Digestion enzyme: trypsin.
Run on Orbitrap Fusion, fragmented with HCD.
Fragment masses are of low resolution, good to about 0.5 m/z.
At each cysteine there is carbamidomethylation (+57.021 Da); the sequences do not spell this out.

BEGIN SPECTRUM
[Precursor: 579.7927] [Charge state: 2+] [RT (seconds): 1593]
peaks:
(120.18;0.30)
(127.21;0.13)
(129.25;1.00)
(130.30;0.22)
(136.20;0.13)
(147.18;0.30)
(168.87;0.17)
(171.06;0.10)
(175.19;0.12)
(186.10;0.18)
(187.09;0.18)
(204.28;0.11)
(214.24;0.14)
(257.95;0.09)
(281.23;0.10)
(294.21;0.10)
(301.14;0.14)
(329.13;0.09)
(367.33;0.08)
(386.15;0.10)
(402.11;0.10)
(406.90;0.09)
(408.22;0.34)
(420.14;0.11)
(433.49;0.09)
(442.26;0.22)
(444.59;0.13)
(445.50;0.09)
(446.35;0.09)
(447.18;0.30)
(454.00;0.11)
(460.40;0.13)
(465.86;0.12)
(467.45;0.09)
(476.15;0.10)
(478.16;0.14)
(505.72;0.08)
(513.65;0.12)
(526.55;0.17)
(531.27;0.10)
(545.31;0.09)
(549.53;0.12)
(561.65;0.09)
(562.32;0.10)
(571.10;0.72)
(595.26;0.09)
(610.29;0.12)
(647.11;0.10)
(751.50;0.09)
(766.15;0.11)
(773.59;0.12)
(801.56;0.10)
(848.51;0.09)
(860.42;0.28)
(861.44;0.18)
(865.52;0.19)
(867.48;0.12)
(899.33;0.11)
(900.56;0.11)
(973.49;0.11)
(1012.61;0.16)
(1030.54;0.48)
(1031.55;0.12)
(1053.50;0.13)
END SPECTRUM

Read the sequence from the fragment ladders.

Precursor (2+) at m/z 579.7927: neutral mass 1157.571 Da.

The y series is read from the C-terminus and starts from water plus a proton (19.018):
y1 147.18: +128.16 = K/Q
y2 294.21: +147.03 = F
y3 408.22: +114.01 = N
y5 610.29: +202.07 = possibly A + M, or D + S, or T + T
y6 773.59: +163.30 = Y
y7 860.42: +86.83 = S
y8 973.49: +113.07 = L/I
y9 1030.54: +57.05 = G
From the last y ion to the whole peptide (MH+): 128.04 = K/Q

b series, read from the N-terminus, beginning at a proton (1.007):
b2 186.10: +185.09 = possibly A + N, or G + K/Q
b4 386.15: +200.05 = possibly A + E, or L/I + S, or T + V
b5 549.53: +163.38 = Y
b7 751.50: +201.97 = possibly A + M, or D + S, or T + T
b8 865.52: +114.02 = N
b9 1012.61: +147.09 = F
What is left from the last b ion to MH+ less water: 127.96 = K/Q

The steps fix (K/Q)GLSY<201.97>NF(K/Q), where a mass stands for residues that they leave open. Mass does not tell L from I, so L stands for either.

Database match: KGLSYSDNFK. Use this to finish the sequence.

- SD: calculated 202.059, observed 201.97
Calculated mass 1157.572 Da; observed 1157.571 Da.

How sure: 99%
Fragment matches: imm F at 120.18 | y1-H2O at 129.25 | imm Y at 136.20 | y1 at 147.18 | b2 at 186.10 | b3-H2O at 281.23 | y2 at 294.21 | b4 at 386.15 | y3 at 408.22 | b5-H2O at 531.27 | b5 at 549.53 | prec-H2O++ at 571.10 | y5 at 610.29 | b7 at 751.50 | y6 at 773.59 | b8-NH3 at 848.51 | y7 at 860.42 | y7 13C at 861.44 | b8 at 865.52 | y8 at 973.49 | b9 at 1012.61 | y9 at 1030.54 | y9 13C at 1031.55